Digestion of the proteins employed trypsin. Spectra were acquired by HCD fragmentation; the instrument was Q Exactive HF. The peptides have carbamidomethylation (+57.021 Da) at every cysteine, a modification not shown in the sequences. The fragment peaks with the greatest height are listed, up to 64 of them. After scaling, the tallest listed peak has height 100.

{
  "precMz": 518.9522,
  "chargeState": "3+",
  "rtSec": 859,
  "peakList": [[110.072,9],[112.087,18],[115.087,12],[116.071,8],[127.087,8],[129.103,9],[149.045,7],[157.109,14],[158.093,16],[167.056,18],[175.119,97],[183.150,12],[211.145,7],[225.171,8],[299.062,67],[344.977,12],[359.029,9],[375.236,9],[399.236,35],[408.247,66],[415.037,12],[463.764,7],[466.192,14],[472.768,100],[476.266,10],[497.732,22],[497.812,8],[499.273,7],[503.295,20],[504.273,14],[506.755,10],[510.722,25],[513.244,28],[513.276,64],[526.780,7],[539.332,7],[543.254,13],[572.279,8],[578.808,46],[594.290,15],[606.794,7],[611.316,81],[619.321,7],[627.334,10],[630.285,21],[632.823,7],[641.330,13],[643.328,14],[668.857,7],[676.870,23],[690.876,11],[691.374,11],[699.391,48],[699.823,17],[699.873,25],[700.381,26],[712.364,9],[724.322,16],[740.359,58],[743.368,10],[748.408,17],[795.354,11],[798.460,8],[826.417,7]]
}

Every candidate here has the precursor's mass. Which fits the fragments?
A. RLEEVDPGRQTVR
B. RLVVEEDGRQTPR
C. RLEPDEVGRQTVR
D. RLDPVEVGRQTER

Answer: C
b and y ions matched to peaks: 11 for A, 4 for B, 13 for C and 4 for D.

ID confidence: almost certain, 99%
Annotation: 175.119 [y1], 375.236 [y3], 503.295 [y4], 408.247 [y7 2+], 472.768 [y8 2+], 578.808 [y10 2+], 643.328 [y11 2+], 699.873 [y12 2+], 399.236 [b3], 611.316 [b5], 740.359 [b6], 526.780 [b9 2+], 641.330 [b11 2+], 157.109 [y1-H2O], 158.093 [y1-NH3], 699.391 [y6-NH3], 798.460 [y7-NH3], 463.764 [y8-H2O 2+], 127.087 [b2-NH3 2+], 594.290 [b5-NH3], 632.823 [b11-NH3 2+], 712.364 [a6], 513.276 [prec-NH3 3+], 112.087 [immonium R-NH3], 700.381 [y12 2+ isotope]